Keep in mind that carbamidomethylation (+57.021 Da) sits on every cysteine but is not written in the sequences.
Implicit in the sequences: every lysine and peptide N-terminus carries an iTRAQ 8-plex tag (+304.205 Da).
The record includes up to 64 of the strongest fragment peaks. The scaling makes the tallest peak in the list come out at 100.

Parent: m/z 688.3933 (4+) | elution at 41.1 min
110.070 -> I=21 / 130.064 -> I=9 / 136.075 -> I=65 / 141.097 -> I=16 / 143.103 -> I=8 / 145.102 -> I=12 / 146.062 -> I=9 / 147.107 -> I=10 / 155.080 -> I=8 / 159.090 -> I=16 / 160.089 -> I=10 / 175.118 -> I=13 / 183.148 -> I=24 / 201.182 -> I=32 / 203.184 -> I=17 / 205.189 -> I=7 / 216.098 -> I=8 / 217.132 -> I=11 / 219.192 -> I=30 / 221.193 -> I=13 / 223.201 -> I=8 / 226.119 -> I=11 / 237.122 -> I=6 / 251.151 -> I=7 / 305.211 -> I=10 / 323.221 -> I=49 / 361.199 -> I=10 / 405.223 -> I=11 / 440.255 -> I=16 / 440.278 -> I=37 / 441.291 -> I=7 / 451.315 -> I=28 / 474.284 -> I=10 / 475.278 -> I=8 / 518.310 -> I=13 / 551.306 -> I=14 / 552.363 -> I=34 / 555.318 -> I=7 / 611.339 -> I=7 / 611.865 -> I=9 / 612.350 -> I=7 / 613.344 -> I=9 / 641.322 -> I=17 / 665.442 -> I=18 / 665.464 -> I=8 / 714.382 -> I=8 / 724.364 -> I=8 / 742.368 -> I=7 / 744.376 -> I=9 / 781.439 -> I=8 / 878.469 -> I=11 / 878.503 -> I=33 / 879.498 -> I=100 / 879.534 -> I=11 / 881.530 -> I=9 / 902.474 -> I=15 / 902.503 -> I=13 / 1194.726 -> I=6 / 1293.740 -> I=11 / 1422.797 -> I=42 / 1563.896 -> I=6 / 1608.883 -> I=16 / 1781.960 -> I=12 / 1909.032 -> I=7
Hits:
  KEENLAEWYSQVITK - confident
Intensity explained: 26%; Backbone bonds with an ion: 9 of 14; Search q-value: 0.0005; Source protein: Bifunctional glutamate/proline--tRNA ligase (Eprs1, Q8CGC7); Location: 1020-1034; Taxon: Mus musculus; Stretches of unproven order: K1-E3, Y9-V12
Annotated peaks: 451.315: y1, 552.363: y2, 665.442: y3, 878.469: y12 2+, 555.318: b4 2+, 611.865: b5 2+, 1293.740: b6, 1422.797: b7, 1608.883: b8, 136.075: imm(Y), 159.090: imm(W), 305.211: cleaved tag

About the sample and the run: Organism(s): Mus musculus. Proteins were digested with trypsin. Recorded on TripleTOF 5600.